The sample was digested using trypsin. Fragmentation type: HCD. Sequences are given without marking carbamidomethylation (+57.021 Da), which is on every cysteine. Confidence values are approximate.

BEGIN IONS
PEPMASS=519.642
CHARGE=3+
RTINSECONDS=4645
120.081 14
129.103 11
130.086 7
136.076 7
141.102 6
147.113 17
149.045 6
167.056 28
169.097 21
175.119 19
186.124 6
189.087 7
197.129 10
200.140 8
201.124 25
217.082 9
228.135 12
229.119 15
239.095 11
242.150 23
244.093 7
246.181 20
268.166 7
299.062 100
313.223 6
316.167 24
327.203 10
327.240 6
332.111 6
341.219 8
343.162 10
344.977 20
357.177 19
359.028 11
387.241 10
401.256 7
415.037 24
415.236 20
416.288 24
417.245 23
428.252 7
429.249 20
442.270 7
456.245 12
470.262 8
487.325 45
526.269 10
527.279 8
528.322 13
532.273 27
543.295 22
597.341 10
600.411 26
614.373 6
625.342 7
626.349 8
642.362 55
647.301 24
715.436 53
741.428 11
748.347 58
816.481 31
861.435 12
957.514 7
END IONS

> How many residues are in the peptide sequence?
It has 15 residues.

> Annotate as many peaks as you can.
- y1 +K, 147.113
- y2 +V, 246.181
- y4 +GL, 416.288
- y5 +A, 487.325
- y6 +I, 600.411
- y7 +D, 715.436
- y8 +T, 816.481
- b2 +VP, 197.129
- b3 +A, 268.166
- b4 +F, 415.236
- b5 +L, 528.322
- b6 +N, 642.362
- b7 +V, 741.428
- b9 +TD, 957.514
- y1-H2O, 129.103
- y1-NH3, 130.086
- b6-NH3, 625.342
- a4, 387.241
- internal IAG, 242.150
- internal PAF, 316.167
- internal LNV, 327.203
- internal AGLV, 341.219
- internal DIAG, 357.177
- internal LNVT, 428.252
- internal PAFL, 429.249
- internal PAFLN, 543.295
- immonium F, 120.081

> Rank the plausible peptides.
VPAFLNVTDIAGLVK [0.99]

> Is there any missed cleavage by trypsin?
No.

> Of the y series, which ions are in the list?
y1, y2, y4, y5, y6, y7 and y8.

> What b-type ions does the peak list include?
b2, b3, b4, b5, b6, b7 and b9.

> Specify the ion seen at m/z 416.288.
m/z 416.288 is identified as y4, representing the last 4 residues (GLVK), charge 1+.